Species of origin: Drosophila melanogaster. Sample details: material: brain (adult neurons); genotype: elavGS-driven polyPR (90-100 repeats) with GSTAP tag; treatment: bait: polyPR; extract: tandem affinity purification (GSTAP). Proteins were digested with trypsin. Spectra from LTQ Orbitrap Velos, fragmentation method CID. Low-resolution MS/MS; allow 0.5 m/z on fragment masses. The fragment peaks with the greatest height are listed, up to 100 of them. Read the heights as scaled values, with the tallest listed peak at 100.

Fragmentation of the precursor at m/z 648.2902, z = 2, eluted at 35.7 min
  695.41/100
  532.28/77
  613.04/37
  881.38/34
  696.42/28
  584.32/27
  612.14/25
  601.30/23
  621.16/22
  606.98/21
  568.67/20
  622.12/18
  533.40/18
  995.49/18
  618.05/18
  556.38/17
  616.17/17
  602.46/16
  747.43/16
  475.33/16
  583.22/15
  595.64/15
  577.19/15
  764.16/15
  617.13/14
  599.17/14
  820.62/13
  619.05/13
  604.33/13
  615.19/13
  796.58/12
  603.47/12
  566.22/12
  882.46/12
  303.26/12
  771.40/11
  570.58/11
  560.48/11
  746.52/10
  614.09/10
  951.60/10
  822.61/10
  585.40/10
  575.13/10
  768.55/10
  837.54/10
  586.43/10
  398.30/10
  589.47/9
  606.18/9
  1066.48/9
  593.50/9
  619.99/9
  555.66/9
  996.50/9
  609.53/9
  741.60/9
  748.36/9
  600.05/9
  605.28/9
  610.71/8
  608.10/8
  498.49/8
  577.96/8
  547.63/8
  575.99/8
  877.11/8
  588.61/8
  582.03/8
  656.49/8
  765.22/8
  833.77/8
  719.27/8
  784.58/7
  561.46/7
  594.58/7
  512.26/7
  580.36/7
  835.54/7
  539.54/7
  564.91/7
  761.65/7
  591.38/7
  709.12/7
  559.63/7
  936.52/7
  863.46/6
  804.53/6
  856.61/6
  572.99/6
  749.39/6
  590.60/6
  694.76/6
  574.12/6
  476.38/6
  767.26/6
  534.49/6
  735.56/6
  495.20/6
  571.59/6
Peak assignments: y4 475.33, y5 532.28, y6 695.41, y7 881.38, y8 995.49, y8(2+) 498.49, y9 1066.48, y11(2+) 613.04, b6 601.30, y7-18 863.46, b6-17 584.32, y4 isotope 476.38, y5 isotope 533.40, b6-17 isotope 585.40, y6 isotope 696.42, y7 isotope 882.46, y8 isotope 996.50
Leading candidate: AASANWYGGD(+57.02)AR
Reliability: 60%
Neutral mass: 1294.566 Da